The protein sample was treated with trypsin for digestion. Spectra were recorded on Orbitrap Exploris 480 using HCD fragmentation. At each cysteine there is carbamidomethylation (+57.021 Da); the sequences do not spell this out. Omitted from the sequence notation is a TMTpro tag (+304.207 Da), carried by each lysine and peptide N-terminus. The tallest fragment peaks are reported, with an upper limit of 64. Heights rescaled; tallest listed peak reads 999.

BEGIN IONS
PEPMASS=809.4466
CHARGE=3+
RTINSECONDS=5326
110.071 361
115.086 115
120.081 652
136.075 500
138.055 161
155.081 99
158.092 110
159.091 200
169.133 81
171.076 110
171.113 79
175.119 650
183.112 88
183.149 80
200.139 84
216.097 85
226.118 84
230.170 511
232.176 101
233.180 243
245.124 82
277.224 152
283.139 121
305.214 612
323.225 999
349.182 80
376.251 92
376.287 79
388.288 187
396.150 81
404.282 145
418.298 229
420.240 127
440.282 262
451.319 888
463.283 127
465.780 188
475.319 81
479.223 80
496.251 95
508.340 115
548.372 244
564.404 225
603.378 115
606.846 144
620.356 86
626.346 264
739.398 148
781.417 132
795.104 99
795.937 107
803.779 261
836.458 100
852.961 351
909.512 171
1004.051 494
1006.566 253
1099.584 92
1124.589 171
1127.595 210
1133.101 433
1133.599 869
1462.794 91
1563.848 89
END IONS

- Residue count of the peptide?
  The peptide is 19 residues long.

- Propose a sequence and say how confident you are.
  1. DSLSRTTNIQGINLLFSSR, probability 99%

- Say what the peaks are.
  120.081 (F immonium); 175.119 (y1); 305.214 (intact tag); 1004.051 (y18++); 852.961 (b13++); 803.779 (prec-NH3+++); 1006.566 (y9); 909.512 (b14++); 739.398 (b11++); 420.240 (b1); 158.092 (y1-NH3); 795.937 (b12++); 836.458 (y7); 496.251 (y4); 1462.794 (y13); 1563.848 (y14); 620.356 (b3); 245.124 (y2-NH3); 349.182 (y3); 479.223 (y4-NH3)